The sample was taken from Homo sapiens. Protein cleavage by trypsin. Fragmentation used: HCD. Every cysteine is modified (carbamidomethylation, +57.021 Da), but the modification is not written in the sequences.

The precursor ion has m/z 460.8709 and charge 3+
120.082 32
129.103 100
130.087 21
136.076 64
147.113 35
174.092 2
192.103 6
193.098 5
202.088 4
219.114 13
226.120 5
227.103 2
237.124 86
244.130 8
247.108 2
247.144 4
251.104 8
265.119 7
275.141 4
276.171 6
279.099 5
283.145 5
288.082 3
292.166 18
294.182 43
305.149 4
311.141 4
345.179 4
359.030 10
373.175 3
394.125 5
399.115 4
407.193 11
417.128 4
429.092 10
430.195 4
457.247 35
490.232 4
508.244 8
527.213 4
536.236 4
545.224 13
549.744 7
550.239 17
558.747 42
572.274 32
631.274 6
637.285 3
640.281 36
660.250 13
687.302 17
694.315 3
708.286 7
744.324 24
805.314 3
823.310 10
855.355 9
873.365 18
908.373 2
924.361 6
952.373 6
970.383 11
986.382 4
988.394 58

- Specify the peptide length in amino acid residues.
  It has 11 residues.

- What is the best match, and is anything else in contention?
  TYKDEGN[Deamidated]DYFK (prob. 0.99)

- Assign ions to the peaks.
  120.082: immonium F, 129.103: y1-H2O, 130.087: y1-NH3, 136.076: immonium Y, 147.113: y1, 237.124: a2, 244.130: internal-KD, 247.108: b2-H2O, 251.104: internal-DY-CO, 265.119: b2, 276.171: y2-H2O, 279.099: internal-DY, 283.145: internal-YF-CO, 288.082: internal-GN[Deamidated]D, 292.166: internal-YK, 294.182: y2, 311.141: internal-YF, 373.175: internal-KDE, 394.125: internal-N[Deamidated]DY, 407.193: internal-YKD, 417.128: internal-DEGN[Deamidated], 430.195: internal-KDEG, 457.247: y3, 490.232: b4-H2O, 508.244: b4, 536.236: internal-YKDE, 549.744: y9-H2O^2+, 550.239: y9-NH3^2+, 558.747: y9^2+, 572.274: y4, 631.274: y10-H2O^2+, 637.285: b5, 640.281: y10^2+, 687.302: y5, 744.324: y6, 855.355: y7-H2O, 873.365: y7, 924.361: b8, 970.383: y8-H2O, 988.394: y8